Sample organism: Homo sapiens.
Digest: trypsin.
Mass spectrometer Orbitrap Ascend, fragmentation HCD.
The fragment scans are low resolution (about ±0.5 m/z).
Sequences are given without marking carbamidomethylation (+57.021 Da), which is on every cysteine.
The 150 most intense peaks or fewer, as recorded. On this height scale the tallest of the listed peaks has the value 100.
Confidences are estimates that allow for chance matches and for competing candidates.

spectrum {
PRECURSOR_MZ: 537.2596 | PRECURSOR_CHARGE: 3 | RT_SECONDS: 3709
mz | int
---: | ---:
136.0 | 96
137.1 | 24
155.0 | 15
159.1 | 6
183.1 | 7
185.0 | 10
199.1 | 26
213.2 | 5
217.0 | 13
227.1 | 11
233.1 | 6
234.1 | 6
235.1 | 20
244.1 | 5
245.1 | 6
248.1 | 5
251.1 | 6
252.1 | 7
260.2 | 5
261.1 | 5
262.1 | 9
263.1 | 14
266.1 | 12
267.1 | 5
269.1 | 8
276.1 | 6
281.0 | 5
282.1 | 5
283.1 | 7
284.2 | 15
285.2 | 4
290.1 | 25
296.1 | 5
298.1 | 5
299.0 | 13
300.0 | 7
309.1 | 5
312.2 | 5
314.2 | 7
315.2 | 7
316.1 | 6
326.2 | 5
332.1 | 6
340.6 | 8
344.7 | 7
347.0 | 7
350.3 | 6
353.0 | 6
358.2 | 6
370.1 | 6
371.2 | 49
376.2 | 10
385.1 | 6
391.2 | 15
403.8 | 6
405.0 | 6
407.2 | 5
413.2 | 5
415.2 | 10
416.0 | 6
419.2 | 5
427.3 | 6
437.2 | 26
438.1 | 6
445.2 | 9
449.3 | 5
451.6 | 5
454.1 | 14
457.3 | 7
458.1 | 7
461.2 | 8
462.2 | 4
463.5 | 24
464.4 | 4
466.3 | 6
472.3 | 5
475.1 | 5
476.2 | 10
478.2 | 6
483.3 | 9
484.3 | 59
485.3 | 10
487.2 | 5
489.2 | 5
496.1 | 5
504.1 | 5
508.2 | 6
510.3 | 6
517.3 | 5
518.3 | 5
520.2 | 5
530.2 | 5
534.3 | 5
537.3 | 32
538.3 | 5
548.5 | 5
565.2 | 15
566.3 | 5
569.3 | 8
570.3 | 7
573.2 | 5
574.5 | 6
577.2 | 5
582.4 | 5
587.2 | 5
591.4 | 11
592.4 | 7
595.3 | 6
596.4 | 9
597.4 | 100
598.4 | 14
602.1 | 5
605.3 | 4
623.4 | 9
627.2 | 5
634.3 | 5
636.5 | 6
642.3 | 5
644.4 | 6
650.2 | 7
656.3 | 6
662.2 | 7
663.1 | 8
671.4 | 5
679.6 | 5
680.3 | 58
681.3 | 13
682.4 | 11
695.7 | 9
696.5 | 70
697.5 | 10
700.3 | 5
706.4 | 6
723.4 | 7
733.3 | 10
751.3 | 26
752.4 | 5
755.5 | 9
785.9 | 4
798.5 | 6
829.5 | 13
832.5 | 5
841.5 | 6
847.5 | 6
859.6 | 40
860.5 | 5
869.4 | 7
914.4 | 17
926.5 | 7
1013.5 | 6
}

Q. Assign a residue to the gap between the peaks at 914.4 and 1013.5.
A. They sit 99.1 apart, and that matches valine (V) (residue mass 99.1).

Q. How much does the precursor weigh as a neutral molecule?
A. With 1.00728 as the proton mass, (m/z − 1.00728) × 3 = 1608.757 Da.

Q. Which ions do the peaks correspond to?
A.
155.0 y1 +K[Label:13C(6)15N(2)]
284.2 y2 +E
371.2 y3 +S
484.3 y4 +L
597.4 y5 +L
696.5 y6 +V
859.6 y7 +Y
290.1 b2 +CE
437.2 b3 +F
565.2 b4 +Q
680.3 b5 +D
751.3 b6 +A
376.2 b6++
914.4 b7 +Y
1013.5 b8 +V
733.3 b6-H2O
262.1 a2
136.0 imm(Y)
438.1 b3 iso1
485.3 y4 iso1
566.3 b4 iso1
598.4 y5 iso1
681.3 b5 iso1
697.5 y6 iso1
752.4 b6 iso1
860.5 y7 iso1

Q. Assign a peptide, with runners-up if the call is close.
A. CEFQDAYVLLSEK[Label:13C(6)15N(2)]
Conf.: 99%

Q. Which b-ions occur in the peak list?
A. b2, b3, b4, b5, b6, b7 and b8.

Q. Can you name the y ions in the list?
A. y1, y2, y3, y4, y5, y6 and y7.